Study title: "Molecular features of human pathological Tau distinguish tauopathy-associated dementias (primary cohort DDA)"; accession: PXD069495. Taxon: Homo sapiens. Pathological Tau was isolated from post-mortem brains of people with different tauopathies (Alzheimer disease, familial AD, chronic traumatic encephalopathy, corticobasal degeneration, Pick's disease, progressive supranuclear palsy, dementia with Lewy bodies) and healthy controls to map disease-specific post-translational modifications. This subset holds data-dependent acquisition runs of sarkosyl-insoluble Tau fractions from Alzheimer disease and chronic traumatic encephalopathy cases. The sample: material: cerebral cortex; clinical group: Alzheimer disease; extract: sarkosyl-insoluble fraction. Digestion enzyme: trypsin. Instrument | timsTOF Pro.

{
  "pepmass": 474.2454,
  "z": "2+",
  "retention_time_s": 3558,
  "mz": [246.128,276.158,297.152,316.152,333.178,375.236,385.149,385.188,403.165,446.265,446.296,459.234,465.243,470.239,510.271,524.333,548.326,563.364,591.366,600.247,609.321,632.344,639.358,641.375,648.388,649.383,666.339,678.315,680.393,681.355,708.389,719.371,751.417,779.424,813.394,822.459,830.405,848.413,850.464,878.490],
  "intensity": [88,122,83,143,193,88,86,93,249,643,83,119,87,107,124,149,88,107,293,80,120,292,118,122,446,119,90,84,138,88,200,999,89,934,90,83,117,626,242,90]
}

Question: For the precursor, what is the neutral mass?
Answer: 946.476 Da, i.e. (m/z − 1.00728) × 2.

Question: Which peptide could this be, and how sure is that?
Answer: VESWIGEK
Chance of being right: 99%

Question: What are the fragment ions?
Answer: 276.16 y2, 316.15 b3, 333.18 y3, 403.17 internal ESW, 446.27 y4, 465.24 prec-H2O++, 632.34 y5, 719.37 y6, 830.41 y7-H2O, 848.41 y7

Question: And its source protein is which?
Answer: Spectrin alpha chain, non-erythrocytic 1 (SPTAN1, Q13813), residues 1988 to 1995.

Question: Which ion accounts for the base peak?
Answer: The peak at m/z 719.371 is assigned to y6, which represents the last 6 residues (SWIGEK), charge 1+.

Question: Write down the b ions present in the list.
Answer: b3.